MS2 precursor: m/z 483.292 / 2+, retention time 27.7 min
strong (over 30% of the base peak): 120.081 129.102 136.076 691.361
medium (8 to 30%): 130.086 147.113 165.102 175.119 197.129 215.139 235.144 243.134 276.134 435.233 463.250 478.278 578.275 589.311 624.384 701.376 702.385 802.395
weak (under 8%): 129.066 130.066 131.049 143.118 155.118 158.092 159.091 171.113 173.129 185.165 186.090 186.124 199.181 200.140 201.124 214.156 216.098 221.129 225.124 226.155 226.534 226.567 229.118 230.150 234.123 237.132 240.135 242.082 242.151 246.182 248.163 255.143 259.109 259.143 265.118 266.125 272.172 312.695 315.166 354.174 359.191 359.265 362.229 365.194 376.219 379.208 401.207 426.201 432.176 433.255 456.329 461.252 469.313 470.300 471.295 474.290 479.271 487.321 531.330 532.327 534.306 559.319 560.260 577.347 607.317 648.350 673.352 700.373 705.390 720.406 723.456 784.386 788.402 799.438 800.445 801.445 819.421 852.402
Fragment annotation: 147.11 (y1+ +K) | 246.18 (y2+ +V) | 359.27 (y3+ +L) | 487.32 (y4+ +Q) | 624.38 (y5+ +H) | 312.70 (y5++) | 723.46 (y6+ +V) | 362.23 (y6++) | 243.13 (b2+ +EL) | 240.14 (b4++ +VH) | 607.32 (b5+ +Q) | 720.41 (b6+ +L) | 129.10 (y1-H2O+) | 130.09 (y1-NH3+) | 469.31 (y4-H2O+) | 470.30 (y4-NH3+) | 225.12 (b2-H2O+) | 461.25 (b4-H2O+) | 589.31 (b5-H2O+) | 215.14 (a2+) | 474.29 (prec-H2O++) | 365.19 (int. VHQ) | 379.21 (int. HQL) | 478.28 (int. LVHQ)
Candidate: ELVHQLVK
Match confidence: high, 99%
Molecular formula: C44H76N12O12; Monoisotopic mass: 964.5706 Da; Explained intensity: 29%; Cleavages seen: 6 of 7; Measured neutral mass: 964.569 Da; Specificity: one end was not made by the enzyme

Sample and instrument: Biological source: Fervidobacterium pennivorans DSM 9078. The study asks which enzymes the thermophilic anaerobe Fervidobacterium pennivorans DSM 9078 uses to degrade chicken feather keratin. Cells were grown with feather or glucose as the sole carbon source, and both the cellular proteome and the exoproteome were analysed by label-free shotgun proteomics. The sample: strain: DSM 9078; genome: CP003260. The protease used was trypsin. The experiment used Orbitrap Exploris 480 as its mass spectrometer.